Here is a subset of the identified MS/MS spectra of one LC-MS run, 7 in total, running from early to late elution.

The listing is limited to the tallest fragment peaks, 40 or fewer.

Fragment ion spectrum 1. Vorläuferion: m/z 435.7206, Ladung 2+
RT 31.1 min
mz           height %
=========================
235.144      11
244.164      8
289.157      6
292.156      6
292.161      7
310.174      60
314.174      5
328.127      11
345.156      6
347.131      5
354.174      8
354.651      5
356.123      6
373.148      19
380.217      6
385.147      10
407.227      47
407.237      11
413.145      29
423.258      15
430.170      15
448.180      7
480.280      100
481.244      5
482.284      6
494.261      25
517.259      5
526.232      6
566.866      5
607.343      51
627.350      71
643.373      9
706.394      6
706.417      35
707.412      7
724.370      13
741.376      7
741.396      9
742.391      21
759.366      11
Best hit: ENFGIYK
Confidence: near certain
Alternative assignments: none found
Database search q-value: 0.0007
Neutral mass: 869.427 Da
What each peak is: 310.174 (y2), 423.258 (y3), 480.280 (y4), 627.350 (y5), 314.174 (y5 2+), 741.396 (y6), 448.180 (b4), 724.370 (y6-NH3), 373.148 (b3-H2O), 430.170 (b4-H2O), 481.244 (internal FGIY)

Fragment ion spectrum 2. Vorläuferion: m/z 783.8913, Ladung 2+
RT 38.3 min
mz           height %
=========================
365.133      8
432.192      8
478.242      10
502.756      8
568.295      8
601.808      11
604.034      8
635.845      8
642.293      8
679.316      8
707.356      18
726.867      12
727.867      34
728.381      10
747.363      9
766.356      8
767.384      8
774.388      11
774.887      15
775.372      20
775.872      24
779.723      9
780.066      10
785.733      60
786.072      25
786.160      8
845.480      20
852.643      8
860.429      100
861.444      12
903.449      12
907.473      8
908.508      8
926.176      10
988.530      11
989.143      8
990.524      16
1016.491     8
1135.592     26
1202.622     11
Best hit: NPGYFKPIGDAMTR
Confidence: very likely
Alternative assignments: none found
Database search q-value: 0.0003
Neutral mass: 1565.768 Da
What each peak is: 478.242 (y4), 860.429 (y8), 988.530 (y9), 1135.592 (y10), 568.295 (y10 2+), 726.867 (y13 2+), 432.192 (b4), 707.356 (b6), 774.887 (precursor-H2O 2+), 775.372 (precursor-NH3 2+), 775.872 (precursor-NH3 2+ 13C)

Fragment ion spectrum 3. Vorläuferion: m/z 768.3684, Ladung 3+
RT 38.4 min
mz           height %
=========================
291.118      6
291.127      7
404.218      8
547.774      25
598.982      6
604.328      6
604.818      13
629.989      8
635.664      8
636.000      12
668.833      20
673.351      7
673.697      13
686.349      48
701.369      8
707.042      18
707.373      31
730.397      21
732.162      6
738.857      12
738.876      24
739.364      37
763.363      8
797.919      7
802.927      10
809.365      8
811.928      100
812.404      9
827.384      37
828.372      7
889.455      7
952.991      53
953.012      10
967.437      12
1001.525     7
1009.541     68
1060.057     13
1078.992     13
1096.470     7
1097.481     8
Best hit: RQFEEHPGILEGTEAADFEK
Confidence: very likely
Alternative assignments: none found
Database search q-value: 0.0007
Neutral mass: 2302.083 Da
What each peak is: 809.365 (y7), 967.437 (y9), 1096.470 (y10), 738.857 (y14 2+), 827.384 (b6), 547.774 (b9 2+), 668.833 (b11 2+), 812.404 (b14 2+), 1078.992 (b19 2+), 739.364 (b13-NH3 2+), 1097.481 (y10 13C)

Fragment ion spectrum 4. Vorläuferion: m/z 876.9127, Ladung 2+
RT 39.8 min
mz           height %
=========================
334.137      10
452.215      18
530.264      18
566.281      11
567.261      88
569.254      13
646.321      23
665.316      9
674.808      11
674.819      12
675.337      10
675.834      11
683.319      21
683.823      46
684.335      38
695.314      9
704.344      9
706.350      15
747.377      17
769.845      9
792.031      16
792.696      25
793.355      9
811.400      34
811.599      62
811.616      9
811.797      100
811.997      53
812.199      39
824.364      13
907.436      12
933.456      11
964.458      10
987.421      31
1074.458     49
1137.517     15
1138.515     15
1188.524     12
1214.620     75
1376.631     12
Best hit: TIYSTLSYEQPC(cam)YK
Confidence: near certain
Alternative assignments: none found
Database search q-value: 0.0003
Neutral mass: 1751.811 Da
What each peak is: 567.261 (y4), 695.314 (y5), 824.364 (y6), 987.421 (y7), 1074.458 (y8), 769.845 (y12 2+), 566.281 (b5)

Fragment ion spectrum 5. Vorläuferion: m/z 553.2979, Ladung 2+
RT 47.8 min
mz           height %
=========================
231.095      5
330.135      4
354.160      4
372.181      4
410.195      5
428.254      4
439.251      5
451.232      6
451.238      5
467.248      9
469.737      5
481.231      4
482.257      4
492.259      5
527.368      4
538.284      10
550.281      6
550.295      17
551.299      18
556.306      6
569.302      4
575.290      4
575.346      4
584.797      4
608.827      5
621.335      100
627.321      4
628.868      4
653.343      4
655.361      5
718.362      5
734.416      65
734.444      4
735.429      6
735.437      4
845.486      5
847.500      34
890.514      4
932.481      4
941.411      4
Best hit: EEIIAVFER
Confidence: near certain
Alternative assignments: none found
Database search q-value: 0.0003
Neutral mass: 1104.581 Da
What each peak is: 451.232 (y3), 550.295 (y4), 621.335 (y5), 734.416 (y6), 847.500 (y7), 372.181 (b3), 556.306 (b5), 655.361 (b6), 354.160 (b3-H2O), 467.248 (b4-H2O), 538.284 (b5-H2O), 231.095 (a2)

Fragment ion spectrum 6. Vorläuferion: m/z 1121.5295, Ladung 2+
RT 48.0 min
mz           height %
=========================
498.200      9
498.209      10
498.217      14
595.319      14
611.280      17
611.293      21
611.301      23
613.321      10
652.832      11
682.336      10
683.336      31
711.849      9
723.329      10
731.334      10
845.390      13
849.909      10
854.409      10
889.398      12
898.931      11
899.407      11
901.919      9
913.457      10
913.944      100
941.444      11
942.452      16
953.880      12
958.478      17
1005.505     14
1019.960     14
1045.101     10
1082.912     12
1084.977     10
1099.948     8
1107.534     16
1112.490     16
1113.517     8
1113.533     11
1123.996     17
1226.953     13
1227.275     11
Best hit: AGMTHIAYIEDQETSPFFGK
Confidence: very likely
Alternative assignments: none found
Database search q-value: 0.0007
Neutral mass: 2241.044 Da
What each peak is: 595.319 (y5), 941.444 (y16 2+), 498.217 (b5), 611.301 (b6), 682.336 (b7), 845.390 (b8), 958.478 (b9), 1019.960 (b18 2+)

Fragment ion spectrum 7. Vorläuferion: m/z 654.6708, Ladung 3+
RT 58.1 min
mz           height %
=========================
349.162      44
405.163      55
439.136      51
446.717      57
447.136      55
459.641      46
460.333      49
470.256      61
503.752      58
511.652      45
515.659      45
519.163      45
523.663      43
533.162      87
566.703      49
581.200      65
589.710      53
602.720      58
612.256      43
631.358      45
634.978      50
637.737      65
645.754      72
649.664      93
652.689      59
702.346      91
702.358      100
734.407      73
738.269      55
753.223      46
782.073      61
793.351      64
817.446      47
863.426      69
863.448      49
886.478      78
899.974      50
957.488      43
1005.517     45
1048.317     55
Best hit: YLEC(cam)QVVIAALDNVQAR
Confidence: very likely
Alternative assignments: none found
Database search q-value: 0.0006
Neutral mass: 1960.991 Da
What each peak is: 702.358 (y6), 886.478 (y8), 899.974 (y16 2+), 793.351 (b6), 1005.517 (b8), 470.256 (y9-H2O 2+)

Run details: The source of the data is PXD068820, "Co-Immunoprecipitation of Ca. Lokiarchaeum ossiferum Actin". Organism: Candidatus Lokiarchaeum ossiferum. The study asks which proteins interact with the archaeal actin homologue (Lokiactin) in the Asgard archaeon Candidatus Lokiarchaeum ossiferum, as part of work on actin-dependent protrusion dynamics and crawling motility. Formaldehyde-crosslinked enrichment cultures were lysed, and Lokiactin complexes were immunoprecipitated with an anti-Lokiactin antibody, with IgG beads as the negative control, in replicate pull-downs. Sample conditions: material: formaldehyde-crosslinked cell lysate; treatment: anti-Lokiactin antibody pull-down; extract: immunoprecipitation, on-bead digest. Protease used: trypsin. Run on timsTOF HT.